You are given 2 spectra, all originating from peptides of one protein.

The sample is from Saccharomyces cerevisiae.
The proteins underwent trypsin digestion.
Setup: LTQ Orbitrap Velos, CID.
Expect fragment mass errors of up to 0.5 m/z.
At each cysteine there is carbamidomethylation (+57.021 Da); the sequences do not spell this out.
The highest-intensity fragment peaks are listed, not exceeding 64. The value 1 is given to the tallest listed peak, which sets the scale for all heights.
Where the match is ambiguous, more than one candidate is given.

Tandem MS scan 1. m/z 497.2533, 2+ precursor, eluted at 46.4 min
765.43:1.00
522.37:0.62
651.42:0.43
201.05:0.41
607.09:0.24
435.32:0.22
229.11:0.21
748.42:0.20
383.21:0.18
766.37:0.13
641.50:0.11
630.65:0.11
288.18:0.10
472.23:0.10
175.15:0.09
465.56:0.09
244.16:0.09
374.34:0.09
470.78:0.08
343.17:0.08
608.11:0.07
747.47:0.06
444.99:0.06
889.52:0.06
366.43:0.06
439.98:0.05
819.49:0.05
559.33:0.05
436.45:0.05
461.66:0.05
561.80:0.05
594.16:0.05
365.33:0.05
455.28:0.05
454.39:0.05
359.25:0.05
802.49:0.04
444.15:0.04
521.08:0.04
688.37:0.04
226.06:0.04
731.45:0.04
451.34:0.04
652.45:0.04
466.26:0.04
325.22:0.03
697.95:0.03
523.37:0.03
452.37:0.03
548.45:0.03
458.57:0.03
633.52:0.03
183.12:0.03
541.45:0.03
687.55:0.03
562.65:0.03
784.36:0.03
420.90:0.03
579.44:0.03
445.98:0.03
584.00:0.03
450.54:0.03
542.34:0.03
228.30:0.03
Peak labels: 175.15 = y1, 288.18 = y2, 435.32 = y3, 522.37 = y4, 651.42 = y5, 765.43 = y6, 383.21 = y6^2, 229.11 = b2, 343.17 = b3, 472.23 = b4, 559.33 = b5, 819.49 = b7, 747.47 = y6-H2O, 748.42 = y6-NH3, 374.34 = y6-H2O^2, 325.22 = b3-H2O, 455.28 = b4-NH3, 688.37 = b6-H2O, 201.05 = a2, 436.45 = y3 13C, 523.37 = y4 13C, 652.45 = y5 13C, 766.37 = y6 13C
Sequence: DLNESFLR (99%)

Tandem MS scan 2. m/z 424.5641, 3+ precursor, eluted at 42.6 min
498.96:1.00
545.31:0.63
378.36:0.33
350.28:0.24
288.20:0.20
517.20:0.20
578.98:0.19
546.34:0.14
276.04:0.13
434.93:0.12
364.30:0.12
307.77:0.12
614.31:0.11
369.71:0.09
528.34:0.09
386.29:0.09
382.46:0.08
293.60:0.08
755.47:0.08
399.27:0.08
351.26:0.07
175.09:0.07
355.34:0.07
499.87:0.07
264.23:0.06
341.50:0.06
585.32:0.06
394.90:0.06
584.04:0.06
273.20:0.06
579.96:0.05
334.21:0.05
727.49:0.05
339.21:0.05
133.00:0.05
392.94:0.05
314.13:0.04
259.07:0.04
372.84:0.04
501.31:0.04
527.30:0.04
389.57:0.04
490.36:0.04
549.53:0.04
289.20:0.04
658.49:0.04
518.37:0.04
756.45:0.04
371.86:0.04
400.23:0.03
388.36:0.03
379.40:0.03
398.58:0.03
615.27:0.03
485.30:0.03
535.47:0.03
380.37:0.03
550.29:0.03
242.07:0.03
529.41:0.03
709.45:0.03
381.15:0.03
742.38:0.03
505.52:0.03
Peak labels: 175.09 = y1, 288.20 = y2, 545.31 = y4, 755.47 = y6, 378.36 = y6^2, 434.93 = y7^2, 498.96 = y8^2, 578.98 = y9^2, 276.04 = b2, 517.20 = b4, 614.31 = b5, 307.77 = b5^2, 364.30 = b6^2, 399.27 = y3-H2O, 527.30 = y4-H2O, 528.34 = y4-NH3, 369.71 = y6-NH3^2 or y6-H2O^2, 386.29 = y9^3 or b3-H2O, 518.37 = b4 13C, 529.41 = y4-NH3 13C, 546.34 = y4 13C, 615.27 = b5 13C, 756.45 = y6 13C
Sequence: DCKIPLQELR (99%)

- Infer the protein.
  Rho-GTPase-activating protein RGD3 (RGD3, P38870).

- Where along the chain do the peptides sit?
  DCKIPLQELR (114-123), DLNESFLR (124-131).

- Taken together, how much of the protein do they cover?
  18 of 785 amino acid residues (2%).